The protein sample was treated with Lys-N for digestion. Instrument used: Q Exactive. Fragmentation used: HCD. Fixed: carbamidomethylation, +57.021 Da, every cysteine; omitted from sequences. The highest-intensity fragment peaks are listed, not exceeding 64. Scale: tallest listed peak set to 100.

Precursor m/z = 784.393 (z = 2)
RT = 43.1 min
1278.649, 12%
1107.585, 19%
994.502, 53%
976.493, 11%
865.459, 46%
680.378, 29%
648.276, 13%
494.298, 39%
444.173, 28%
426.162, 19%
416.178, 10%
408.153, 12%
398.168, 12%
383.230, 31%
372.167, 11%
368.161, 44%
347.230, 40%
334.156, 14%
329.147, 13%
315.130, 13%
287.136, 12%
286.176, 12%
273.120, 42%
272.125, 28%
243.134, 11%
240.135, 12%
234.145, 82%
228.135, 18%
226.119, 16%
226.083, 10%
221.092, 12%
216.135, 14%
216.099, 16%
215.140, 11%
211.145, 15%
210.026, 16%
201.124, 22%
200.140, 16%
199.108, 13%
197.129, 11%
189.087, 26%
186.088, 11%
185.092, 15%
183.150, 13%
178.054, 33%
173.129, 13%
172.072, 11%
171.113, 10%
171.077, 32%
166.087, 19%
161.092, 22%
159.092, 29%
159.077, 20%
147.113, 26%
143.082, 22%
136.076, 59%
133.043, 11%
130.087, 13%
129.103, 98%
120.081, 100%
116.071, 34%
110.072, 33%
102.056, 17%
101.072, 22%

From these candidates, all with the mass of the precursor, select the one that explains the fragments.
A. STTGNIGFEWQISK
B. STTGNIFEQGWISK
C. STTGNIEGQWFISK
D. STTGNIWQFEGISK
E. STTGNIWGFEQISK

Pick C, STTGNIEGQWFISK. The b and y ions that match come to 7 for A, 7 for B, 10 for C, 7 for D and 7 for E.

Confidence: secure
Explained peaks: imm F = 120.081, y1-H2O = 129.103, y2 = 234.145, y8 = 994.502, y7 = 865.459, internal-TGN = 273.120, y3 = 347.230, y4 = 494.298, b2-H2O = 171.077, imm W = 159.092, y5 = 680.378, b3-H2O = 272.125, b5-NH3 = 444.173, b2 = 189.087, y1 = 147.113, a2 = 161.092, internal-IS = 201.124, imm Q = 101.072, internal-TG = 159.077, y9 = 1107.585, internal-NI = 228.135, imm E = 102.056, internal-NI-CO = 200.140, y2-H2O = 216.135, internal-WF = 334.156, internal-IS-CO = 173.129, y1-NH3 = 130.087, b4-H2O = 329.147, internal-EGQ = 315.130, y11 = 1278.649, internal-GQW = 372.167, internal-IE-CO = 215.140, internal-GQ = 186.088, internal-GN = 172.072, internal-IE = 243.134, y8-H2O = 976.493